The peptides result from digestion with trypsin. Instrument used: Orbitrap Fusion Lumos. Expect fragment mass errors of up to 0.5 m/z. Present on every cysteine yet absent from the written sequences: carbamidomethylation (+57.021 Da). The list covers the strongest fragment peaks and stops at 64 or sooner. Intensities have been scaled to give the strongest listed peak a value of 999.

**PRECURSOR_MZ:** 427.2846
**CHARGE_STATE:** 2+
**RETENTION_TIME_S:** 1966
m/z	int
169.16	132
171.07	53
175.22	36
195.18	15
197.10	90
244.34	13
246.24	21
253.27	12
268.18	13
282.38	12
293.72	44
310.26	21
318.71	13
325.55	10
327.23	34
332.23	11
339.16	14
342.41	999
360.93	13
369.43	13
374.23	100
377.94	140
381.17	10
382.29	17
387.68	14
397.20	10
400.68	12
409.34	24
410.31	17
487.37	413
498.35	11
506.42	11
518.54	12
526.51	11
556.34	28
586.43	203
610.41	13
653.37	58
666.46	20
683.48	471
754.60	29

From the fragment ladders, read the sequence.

Taking the precursor at m/z 427.2846 with its charge of 2+, we get a neutral mass of 852.555 Da.

Take water plus a proton (19.018) as the start and read the y series from the C-terminus:
y1 175.22: +156.20 = R
y2 246.24: +71.02 = A
y3 374.23: +127.99 = K/Q
y4 487.37: +113.14 = L/I
y5 586.43: +99.06 = V
y6 683.48: +97.05 = P
y7 754.60: +71.12 = A
From the final y ion to the full peptide (MH+): 98.96 = V

The match is the peptide VAPVIKAR. Its calculated mass is 852.555 Da. Note that the steps do not separate L from I or K from Q.

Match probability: 99%
Assigned peaks: b_2 = 171.07, y_1 = 175.22, y_2 = 246.24, y_5 2+ = 293.72, y_6 2+ = 342.41, y_3 = 374.23, y_7 2+ = 377.94, y_4 = 487.37, y_5 = 586.43, y_6 = 683.48, y_7 = 754.60